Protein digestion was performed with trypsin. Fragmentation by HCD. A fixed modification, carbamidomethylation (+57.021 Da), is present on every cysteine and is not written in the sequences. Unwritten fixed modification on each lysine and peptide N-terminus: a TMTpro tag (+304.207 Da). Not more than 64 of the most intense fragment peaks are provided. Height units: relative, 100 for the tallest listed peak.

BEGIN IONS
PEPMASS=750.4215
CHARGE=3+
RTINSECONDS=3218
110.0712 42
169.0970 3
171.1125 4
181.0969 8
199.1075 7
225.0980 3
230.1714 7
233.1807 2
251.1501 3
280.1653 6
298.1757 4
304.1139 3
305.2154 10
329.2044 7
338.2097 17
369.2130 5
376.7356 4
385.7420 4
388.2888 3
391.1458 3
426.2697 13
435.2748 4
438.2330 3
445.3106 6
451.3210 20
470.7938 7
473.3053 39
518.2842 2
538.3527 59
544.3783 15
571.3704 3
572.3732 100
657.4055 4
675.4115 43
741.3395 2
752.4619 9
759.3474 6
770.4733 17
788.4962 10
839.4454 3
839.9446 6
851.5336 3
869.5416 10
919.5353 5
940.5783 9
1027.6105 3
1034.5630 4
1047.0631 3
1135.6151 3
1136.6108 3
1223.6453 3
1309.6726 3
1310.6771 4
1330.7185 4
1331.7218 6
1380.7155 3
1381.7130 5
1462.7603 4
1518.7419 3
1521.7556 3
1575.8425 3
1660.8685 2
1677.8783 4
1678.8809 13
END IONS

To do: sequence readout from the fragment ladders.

Precursor m/z 750.4215 at 3+ works out to 2248.243 Da neutral mass.

Starting from water plus a proton (19.018), the y series reads from the C-terminus:
y1 451.3210: +432.3032 = K(+304.21)
y2 538.3527: +87.0317 = S
y3 675.4115: +137.0588 = H
y4 788.4962: +113.0847 = L/I
y5 919.5353: +131.0391 = M
y6 1034.5630: +115.0277 = D
y7 1135.6151: +101.0521 = T
y9 1309.6726: +174.0575 = a gap consistent with S + S
y10 1380.7155: +71.0429 = A
y ion 1677.8783: +297.1628 = residues not identified by this step
Subtracting the last y ion from MH+: 571.37 = residues not identified by this step

b series from the N-terminal end, starting value H+ (1.007):
b2 473.3053: +472.2980 = a gap consistent with A + P, after taking off the terminal +304.21
b3 572.3732: +99.0679 = V
b5 770.4733: +198.1001 = a gap consistent with P + T
b6 869.5416: +99.0683 = V
b7 940.5783: +71.0367 = A
b8 1027.6105: +87.0322 = S
b ion 1330.7185: +303.1080 = residues not identified by this step

Joining the ladders at b 1027.6105 and y 1135.6151: 87.03 = S

These singly charged ions give only part of the sequence: [472.2980]V[198.1001]VASSTDMLHSK. Mass does not tell L from I, so L stands for either.

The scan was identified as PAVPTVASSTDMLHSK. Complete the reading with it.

[TMTpro]-PA accounts for the 472.2980 gap (calc. 472.297).
PT accounts for the 198.1001 gap (calc. 198.100).
Total: 2248.238 Da calculated, 2248.243 Da from the precursor.

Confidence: 99%
Peak labels: [(110.07, "imm. H"), (171.11, "internal AV"), (181.10, "internal PT-H2O"), (199.11, "internal PT"), (225.10, "internal HS"), (251.15, "internal LH"), (280.17, "internal VPT-H2O"), (298.18, "internal VPT"), (304.11, "internal STD"), (305.22, "whole tag"), (329.20, "y(3)-H2O++"), (338.21, "y(3)++"), (369.21, "internal AVPT"), (385.74, "y(4)-H2O++"), (391.15, "internal SSTD"), (445.31, "a(2)+"), (451.32, "y(1)+"), (473.31, "b(2)+"), (538.35, "y(2)+"), (544.38, "a(3)+"), (572.37, "b(3)+"), (657.41, "y(3)-H2O+"), (675.41, "y(3)+"), (752.46, "b(5)-H2O+"), (770.47, "b(5)+"), (788.50, "y(4)+"), (839.45, "y(13)++"), (839.94, "y(13)++ isotope"), (851.53, "b(6)-H2O+"), (869.54, "b(6)+"), (919.54, "y(5)+"), (940.58, "b(7)+"), (1027.61, "b(8)+"), (1034.56, "y(6)+"), (1135.62, "y(7)+"), (1136.61, "y(7)+ isotope"), (1309.67, "y(9)+"), (1310.68, "y(9)+ isotope"), (1330.72, "b(11)+"), (1380.72, "y(10)+"), (1462.76, "y(11)-NH3+"), (1660.87, "y(13)-NH3+"), (1677.88, "y(13)+")]